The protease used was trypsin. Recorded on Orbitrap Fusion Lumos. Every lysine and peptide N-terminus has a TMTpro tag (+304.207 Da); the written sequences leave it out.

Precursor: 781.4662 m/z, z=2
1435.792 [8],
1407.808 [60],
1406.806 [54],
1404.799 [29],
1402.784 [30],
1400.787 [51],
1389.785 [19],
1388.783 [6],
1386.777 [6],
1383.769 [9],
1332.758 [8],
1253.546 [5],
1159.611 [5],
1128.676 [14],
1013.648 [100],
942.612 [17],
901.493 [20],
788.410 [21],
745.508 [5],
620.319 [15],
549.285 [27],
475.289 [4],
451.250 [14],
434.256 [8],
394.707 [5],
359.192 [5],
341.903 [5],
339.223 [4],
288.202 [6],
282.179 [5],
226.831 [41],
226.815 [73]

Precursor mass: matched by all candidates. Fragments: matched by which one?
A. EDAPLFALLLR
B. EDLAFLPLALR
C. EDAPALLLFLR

Pick C, EDAPALLLFLR. Matches among the b and y ions: 7 for A, 5 for B and 9 for C.

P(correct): 0.99
Fragment ions: PAL internal 282.179 | y2 288.202 | b1 434.256 | b2 549.285 | b3 620.319 | b5 788.410 | b6 901.493 | y8 942.612 | y9 1013.648 | y10 1128.676